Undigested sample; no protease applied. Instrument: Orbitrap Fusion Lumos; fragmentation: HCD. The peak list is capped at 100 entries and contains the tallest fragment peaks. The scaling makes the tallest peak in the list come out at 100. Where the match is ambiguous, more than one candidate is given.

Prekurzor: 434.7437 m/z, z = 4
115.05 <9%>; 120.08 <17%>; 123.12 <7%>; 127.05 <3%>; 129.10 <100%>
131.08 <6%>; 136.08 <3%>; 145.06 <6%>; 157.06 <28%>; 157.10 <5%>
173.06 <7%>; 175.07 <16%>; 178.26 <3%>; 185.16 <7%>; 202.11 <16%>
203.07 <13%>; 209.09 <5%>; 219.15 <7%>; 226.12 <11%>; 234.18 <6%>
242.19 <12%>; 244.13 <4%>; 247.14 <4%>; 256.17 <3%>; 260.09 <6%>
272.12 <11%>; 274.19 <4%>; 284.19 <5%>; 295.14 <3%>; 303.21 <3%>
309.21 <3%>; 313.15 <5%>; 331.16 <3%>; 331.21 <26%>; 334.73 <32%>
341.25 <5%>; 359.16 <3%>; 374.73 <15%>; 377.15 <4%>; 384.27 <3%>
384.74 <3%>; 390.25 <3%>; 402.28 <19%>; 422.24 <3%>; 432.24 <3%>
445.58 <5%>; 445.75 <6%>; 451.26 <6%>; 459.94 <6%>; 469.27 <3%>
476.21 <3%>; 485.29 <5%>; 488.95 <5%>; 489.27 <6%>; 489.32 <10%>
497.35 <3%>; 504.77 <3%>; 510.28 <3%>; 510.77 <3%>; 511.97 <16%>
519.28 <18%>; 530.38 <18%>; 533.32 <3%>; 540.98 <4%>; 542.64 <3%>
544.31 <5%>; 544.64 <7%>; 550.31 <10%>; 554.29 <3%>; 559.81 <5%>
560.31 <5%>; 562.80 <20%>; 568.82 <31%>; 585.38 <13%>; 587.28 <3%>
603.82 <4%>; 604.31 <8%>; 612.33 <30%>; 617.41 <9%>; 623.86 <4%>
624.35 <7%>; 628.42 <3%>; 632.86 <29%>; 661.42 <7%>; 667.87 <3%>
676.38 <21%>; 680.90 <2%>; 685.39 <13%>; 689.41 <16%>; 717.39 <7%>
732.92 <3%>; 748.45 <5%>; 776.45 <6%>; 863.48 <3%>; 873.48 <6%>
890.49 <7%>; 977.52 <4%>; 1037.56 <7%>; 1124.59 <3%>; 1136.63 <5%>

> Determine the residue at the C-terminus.
Lysine (K).

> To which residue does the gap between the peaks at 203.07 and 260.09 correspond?
Peak-to-peak difference 57.02; matches glycine (G), residue mass 57.02.

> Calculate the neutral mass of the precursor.
From (m/z − 1.00728) × 4 we get 1734.946 Da.

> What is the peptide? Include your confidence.
SDGVIKVFNDMKVRK - 0.90

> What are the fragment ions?
120.08 imm F, 129.10 y1-H2O, 175.07 a2, 203.07 b2, 260.09 b3, 272.12 internal-DGV, 303.21 y2, 331.16 a4, 331.21 y5++, 341.25 internal-VIK, 359.16 b4, 377.15 internal-FND, 384.27 y3-H2O, 402.28 y3, 422.24 y10+++, 445.75 y7++, 459.94 y11+++, 476.21 internal-VFND, 510.28 y8-H2O++, 510.77 y8-NH3++, 511.97 y13+++, 519.28 y8++, 530.38 y4, 550.31 y14+++, 559.81 y9-H2O++, 560.31 y9-NH3++, 568.82 y9++, 623.86 y10-H2O++, 624.35 y10-NH3++, 632.86 y10++, 661.42 y5, 680.90 y11-NH3++, 689.41 y11++, 776.45 y6, 890.49 y7, 1037.56 y8, 1136.63 y9

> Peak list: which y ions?
y2, y3, y4, y5, y6, y7, y8, y9, y10, y11, y13 and y14.

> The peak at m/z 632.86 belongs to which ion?
The m/z 632.86 peak is y10++, meaning the last 10 residues (KVFNDMKVRK), charge 2+.